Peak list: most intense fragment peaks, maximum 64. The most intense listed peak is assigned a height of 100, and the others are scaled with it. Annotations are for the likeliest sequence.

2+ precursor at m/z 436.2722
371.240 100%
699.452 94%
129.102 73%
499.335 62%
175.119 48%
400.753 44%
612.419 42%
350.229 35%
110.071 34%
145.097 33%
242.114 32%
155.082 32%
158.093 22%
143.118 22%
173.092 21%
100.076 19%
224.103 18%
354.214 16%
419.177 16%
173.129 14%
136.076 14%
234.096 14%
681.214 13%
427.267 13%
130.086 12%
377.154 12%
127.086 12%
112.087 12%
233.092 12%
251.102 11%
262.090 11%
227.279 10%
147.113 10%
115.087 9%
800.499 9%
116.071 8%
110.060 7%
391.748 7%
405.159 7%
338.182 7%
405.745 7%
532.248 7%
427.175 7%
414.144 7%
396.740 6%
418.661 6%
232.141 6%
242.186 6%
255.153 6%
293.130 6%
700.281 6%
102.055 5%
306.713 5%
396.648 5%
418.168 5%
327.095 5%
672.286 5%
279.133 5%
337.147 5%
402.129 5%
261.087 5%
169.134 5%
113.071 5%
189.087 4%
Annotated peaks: y1 +R 175.119, y3 +PV 371.240, y4 +K 499.335, y5 +L 612.419, y5^2+ 306.713, y6 +S 699.452, y6^2+ 350.229, y7 +T 800.499, y7^2+ 400.753, b2 +AT 173.092, y1-NH3 158.093, y3-NH3 354.214, y7-H2O^2+ 391.748, b2-H2O 155.082, b3-H2O 242.114, a2 145.097, parent-H2O^2+ 427.267, internal TS 189.087, internal LK 242.186, imm(R-NH3) 112.087
ID: ATSLKPVR - 0.99
PTMs: none | Calculated monoisotopic mass: 870.5287 Da | Matched intensity: 57% | Cleavages seen: 6 of 7 | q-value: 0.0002 | Measured neutral mass: 870.530 Da

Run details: The sample was digested using trypsin. Fragmentation technique: HCD.